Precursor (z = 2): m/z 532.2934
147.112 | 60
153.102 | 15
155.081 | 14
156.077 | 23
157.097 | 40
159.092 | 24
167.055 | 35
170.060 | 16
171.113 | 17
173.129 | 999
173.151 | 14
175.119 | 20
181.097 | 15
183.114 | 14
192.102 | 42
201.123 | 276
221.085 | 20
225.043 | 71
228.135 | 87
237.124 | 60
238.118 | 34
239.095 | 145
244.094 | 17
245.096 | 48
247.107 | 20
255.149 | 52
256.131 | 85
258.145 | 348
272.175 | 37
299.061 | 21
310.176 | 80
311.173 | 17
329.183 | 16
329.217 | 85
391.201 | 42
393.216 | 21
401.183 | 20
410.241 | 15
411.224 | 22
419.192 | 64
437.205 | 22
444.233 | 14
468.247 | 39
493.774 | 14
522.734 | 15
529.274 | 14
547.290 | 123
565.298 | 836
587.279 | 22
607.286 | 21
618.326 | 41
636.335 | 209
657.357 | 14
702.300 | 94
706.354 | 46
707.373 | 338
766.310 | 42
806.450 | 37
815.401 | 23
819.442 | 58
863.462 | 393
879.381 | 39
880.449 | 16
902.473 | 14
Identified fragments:
147.112: y1
155.081: int PG
157.097: int GV
171.113: int LG
173.129: a2
183.114: b2-H2O
201.123: b2
228.135: int GVA
238.118: int PGT-H2O
256.131: int PGT
258.145: b3
310.176: y2
393.216: y3-H2O
410.241: b5-H2O
411.224: y3
419.192: int PGTY
468.247: y4
547.290: y5-H2O
565.298: y5
618.326: y6-H2O
636.335: y6
707.373: y7
863.462: y9
Interpretation: SLGVAAPGTYK (prob. 99%)
Calculated mass: 1062.5710 Da; Precursor mass error: +1.2 ppm; Matched intensity: 75%; Bonds covered: 9 of 10; Organism: Bdellovibrio bacteriovorus; Order not shown by the fragments: S1-L2

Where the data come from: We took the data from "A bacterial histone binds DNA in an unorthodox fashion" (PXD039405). Recorded for this sample: organism: Bdellovibrio bacteriovorus; material: cells; extract: whole cell extract; method: Q Exactive, HCD, 120 min gradient. Proteolysis: trypsin. For these spectra the fragmentation method was HCD.